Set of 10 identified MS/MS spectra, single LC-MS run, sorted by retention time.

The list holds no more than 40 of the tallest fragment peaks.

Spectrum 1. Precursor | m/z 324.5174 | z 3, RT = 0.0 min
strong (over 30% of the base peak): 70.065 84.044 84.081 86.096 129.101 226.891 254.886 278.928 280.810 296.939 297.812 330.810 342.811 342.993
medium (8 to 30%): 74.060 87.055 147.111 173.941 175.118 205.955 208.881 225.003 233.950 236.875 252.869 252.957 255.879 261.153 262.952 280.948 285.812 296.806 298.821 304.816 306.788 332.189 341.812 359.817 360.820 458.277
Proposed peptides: {"IRNGQAANK": "probable"}
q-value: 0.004 | Neutral mass: 970.530 Da
What each peak is: y1(2+) 74.060; imm Q-NH3 84.044; imm K-NH3 84.081; imm L/I 86.096; imm N 87.055; y1-H2O 129.101; y1 147.111; y2 261.153; y3 332.189

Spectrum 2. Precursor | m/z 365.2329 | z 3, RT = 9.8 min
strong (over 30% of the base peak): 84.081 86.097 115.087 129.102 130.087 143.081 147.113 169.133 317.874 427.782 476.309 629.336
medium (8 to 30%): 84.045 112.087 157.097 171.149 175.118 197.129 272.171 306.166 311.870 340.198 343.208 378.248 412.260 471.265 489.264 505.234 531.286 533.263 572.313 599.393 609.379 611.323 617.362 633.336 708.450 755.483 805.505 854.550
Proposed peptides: {"AAPVIRPNKK": "probable"}
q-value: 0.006 | Neutral mass: 1092.677 Da
What each peak is: imm K-NH3 84.081; imm L/I 86.097; imm R-NH3 112.087; a2 115.087; y1-H2O 129.102; y1-NH3 130.087; b2 143.081; y1 147.113; y8(3+) 317.874; internal-PNK 340.198; y6(2+) 378.248; y7(2+) 427.782; y8(2+) 476.309; y6 755.483; y7 854.550

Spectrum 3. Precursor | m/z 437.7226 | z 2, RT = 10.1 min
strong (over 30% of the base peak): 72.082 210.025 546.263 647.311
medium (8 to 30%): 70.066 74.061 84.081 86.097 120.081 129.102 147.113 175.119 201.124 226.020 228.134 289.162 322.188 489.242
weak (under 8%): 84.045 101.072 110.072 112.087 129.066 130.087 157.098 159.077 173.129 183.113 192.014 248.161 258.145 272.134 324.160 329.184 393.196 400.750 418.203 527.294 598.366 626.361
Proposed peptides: {"AGVTGAENR": "confident"}
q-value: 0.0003 | Neutral mass: 873.431 Da
What each peak is: imm V 72.082; imm T 74.061; imm E-H2O 84.045; a2 101.072; imm R-NH3 112.087; b2 129.066; internal-GV-CO 129.102; internal-GV 157.098; internal-TG 159.077; internal-VT-CO 173.129; y1 175.119; internal-VT-H2O 183.113; internal-VT 201.124; b3 228.134; internal-GVT 258.145; y2-NH3 272.134; y2 289.162; y6(2+) 324.160; b4 329.184; y8-H2O(2+) 393.196; y3 418.203; y4 489.242; y5 546.263; y6 647.311

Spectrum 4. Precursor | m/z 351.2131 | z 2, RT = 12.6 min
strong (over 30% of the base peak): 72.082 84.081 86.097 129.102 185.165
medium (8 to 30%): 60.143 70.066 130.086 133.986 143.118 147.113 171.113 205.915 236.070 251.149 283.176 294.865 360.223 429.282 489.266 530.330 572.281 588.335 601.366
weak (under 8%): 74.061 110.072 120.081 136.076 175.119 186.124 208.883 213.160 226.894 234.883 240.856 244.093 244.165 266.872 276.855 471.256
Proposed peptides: {"IVEGGVK": "probable"}
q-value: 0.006 | Neutral mass: 700.412 Da
What each peak is: imm V 72.082; imm K-NH3 84.081; imm L/I 86.097; y1-H2O 129.102; y1-NH3 130.086; y1 147.113; a2 185.165; b2 213.160; internal-EGG 244.093; y4 360.223; y5-H2O 471.256; y5 489.266; y6 588.335

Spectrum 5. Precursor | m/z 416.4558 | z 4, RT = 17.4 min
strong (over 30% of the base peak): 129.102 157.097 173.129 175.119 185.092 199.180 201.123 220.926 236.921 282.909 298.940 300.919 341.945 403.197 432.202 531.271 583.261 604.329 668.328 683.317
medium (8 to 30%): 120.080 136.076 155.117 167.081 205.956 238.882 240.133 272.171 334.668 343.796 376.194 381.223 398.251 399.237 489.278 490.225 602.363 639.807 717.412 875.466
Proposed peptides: {"LSPSLGESSHHVC[Carbamidomethyl]PR": "confident"}
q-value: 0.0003 | Neutral mass: 1661.794 Da
What each peak is: internal-SP-CO 157.097; internal-SP-H2O 167.081; a2 173.129; y1 175.119; internal-SP 185.092; b2 201.123; y2 272.171; y5(2+) 334.668; y6(2+) 403.197; y3 432.202; y8(2+) 490.225; y4 531.271; y10(2+) 583.261; y11(2+) 639.807; y5 668.328; y12(2+) 683.317

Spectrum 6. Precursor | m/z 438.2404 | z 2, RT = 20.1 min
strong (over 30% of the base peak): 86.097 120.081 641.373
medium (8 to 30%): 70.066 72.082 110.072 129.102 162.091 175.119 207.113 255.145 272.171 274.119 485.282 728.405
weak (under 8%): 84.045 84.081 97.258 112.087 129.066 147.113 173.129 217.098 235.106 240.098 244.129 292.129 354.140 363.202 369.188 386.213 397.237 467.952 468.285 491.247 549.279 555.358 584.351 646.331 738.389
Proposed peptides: {"FSGVVNPR": "confident"}
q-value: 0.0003 | Neutral mass: 874.466 Da
What each peak is: imm P 70.066; imm V 72.082; imm R-NH3 112.087; imm F 120.081; y1 175.119; a2 207.113; b2-H2O 217.098; b2 235.106; internal-SGV 244.129; y2-NH3 255.145; y2 272.171; b3-H2O 274.119; b3 292.129; y3-NH3 369.188; y3 386.213; y4 485.282; y5 584.351; y6 641.373; y7 728.405

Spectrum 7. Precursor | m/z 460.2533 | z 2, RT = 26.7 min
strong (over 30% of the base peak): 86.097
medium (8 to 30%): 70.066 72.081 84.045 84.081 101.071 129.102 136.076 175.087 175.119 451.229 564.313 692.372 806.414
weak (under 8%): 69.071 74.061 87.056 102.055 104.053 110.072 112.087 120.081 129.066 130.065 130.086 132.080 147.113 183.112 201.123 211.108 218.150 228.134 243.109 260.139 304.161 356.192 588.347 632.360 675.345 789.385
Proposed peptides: {"INQLFER": "confident"}
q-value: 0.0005 | Neutral mass: 918.492 Da
What each peak is: imm E-H2O 84.045; imm L/I 86.097; imm N 87.056; imm Q 101.071; imm E 102.055; imm R-NH3 112.087; imm F 120.081; y1 175.119; b2-NH3 211.108; b2 228.134; internal-NQ 243.109; y2 304.161; b3 356.192; y3 451.229; y4 564.313; y5-NH3 675.345; y5 692.372; y6-NH3 789.385; y6 806.414

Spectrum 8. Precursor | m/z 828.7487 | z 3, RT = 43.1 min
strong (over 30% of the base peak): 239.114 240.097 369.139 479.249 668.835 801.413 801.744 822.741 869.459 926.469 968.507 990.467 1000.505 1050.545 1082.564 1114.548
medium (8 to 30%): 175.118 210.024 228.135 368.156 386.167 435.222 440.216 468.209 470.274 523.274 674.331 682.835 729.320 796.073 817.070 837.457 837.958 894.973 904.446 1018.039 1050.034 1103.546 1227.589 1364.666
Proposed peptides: {"QQEVFDLIRDHISQTGM[Oxidation]PPTR": "probable"}
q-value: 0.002 | Neutral mass: 2483.224 Da
What each peak is: y1 175.118; b2-H2O 239.114; b2-NH3 240.097; b3-H2O 368.156; b3-NH3 369.139; b3 386.167; b4-NH3 468.209; y4 470.274; y6 674.331; b11-NH3(2+) 682.835; b6-H2O 729.320; prec-H2O(3+) 822.741; y15-CH4SO(2+) 837.457; y15-CH4SO(2+) iso1 837.958; y15(2+) 869.459; y9-CH4SO 926.469; y17-CH4SO(2+) 968.507; y9 990.467; y17(2+) 1000.505; y18-CH4SO(2+) 1018.039; y18(2+) 1050.034; y19-CH4SO(2+) 1082.564; y10 1103.546; y19(2+) 1114.548; b10-NH3 1227.589; b11-NH3 1364.666

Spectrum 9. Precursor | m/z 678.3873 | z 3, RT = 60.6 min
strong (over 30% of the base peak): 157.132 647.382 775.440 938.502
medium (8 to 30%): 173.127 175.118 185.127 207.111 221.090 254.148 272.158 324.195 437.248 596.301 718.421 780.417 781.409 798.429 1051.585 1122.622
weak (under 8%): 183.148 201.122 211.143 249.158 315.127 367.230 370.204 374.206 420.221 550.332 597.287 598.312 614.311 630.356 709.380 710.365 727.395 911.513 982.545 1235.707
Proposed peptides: {"AISIVENALAIYGAPIYVR": "confident"}
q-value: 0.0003 | Neutral mass: 2032.140 Da
What each peak is: a2 157.132; internal-IS-CO 173.127; y1 175.118; internal-PI-CO 183.148; b2 185.127; internal-IS 201.122; internal-PI 211.143; internal-YG 221.090; b3-H2O 254.148; b3 272.158; internal-ENA 315.127; y5(2+) 324.195; b4-H2O 367.230; internal-NALA 370.204; internal-PIY 374.206; y3-NH3 420.221; y3 437.248; y4 550.332; y5-NH3 630.356; y5 647.382; b7-H2O 709.380; b7-NH3 710.365; y6 718.421; b7 727.395; y7 775.440; b8-H2O 780.417; b8-NH3 781.409; b8 798.429; b9 911.513; y8 938.502; b10 982.545; y9 1051.585; y10 1122.622; y11 1235.707

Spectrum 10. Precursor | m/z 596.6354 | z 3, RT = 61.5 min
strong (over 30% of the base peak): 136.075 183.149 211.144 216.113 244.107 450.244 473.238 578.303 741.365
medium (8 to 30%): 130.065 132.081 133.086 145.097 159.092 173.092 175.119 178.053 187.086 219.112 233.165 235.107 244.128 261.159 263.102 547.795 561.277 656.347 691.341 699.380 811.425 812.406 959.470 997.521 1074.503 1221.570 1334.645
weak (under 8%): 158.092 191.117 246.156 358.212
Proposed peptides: {"GWLPLFDFAYQGFAR": "confident"}
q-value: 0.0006 | Neutral mass: 1786.884 Da
What each peak is: imm Y 136.075; y1-NH3 158.092; imm W 159.092; y1 175.119; internal-LP-CO 183.149; internal-FA-CO 191.117; internal-LP 211.144; a2 216.113; internal-FA 219.112; internal-LF-CO 233.165; internal-AY 235.107; b2 244.107; y2 246.156; internal-LF 261.159; internal-FD 263.102; internal-PLF 358.212; y4 450.244; internal-PLFD 473.238; y5-NH3 561.277; y5 578.303; internal-PLFDFA 691.341; y6 741.365; y7 812.406; y8 959.470; y9 1074.503; y10 1221.570; y11 1334.645

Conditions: Protease: trypsin. Fragment ions were generated by HCD.